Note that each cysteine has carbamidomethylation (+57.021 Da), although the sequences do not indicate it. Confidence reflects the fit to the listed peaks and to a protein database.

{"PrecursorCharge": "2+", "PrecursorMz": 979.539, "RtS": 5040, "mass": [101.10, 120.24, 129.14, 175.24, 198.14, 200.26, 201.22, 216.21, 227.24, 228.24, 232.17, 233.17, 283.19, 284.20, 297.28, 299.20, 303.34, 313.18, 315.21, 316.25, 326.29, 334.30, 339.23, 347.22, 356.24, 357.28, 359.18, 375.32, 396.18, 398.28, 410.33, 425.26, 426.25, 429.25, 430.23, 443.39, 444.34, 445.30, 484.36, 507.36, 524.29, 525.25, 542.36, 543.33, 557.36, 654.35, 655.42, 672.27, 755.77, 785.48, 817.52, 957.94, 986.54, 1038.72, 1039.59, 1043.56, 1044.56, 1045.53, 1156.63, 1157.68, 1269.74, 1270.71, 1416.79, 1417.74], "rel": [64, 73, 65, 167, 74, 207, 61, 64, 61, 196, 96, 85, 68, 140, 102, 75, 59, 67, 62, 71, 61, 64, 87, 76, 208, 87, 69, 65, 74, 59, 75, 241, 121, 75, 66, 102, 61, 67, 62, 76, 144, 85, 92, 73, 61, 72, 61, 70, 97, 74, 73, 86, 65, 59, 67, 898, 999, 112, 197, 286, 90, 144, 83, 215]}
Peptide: NLQSVFLLPETQATLQR - 0.99
Modifications: none
Calculated mass: 1957.0633 Da
Bond coverage: 10 of 16
Precursor neutral mass: 1957.063 Da
Residues whose order the peaks leave open: N1-L2, P9-E10, T11-L15
Matched peaks: 120.24 [immonium F]; 175.24 [y1]; 200.26 [a2]; 228.24 [b2]; 303.34 [y2]; 339.23 [b3-NH3]; 356.24 [b3]; 398.28 [y3-H2O]; 425.26 [b4-H2O]; 443.39 [b4]; 524.29 [b5-H2O]; 542.36 [b5]; 672.27 [b6-NH3]; 785.48 [b7-NH3]; 817.52 [y7]; 1043.56 [y9]; 1156.63 [y10]; 1269.74 [y11]; 1416.79 [y12]

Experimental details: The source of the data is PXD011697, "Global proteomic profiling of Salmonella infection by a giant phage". Proteins were digested with trypsin. Data were collected on Orbitrap Fusion Lumos. Low-resolution MS/MS; allow 0.5 m/z on fragment masses.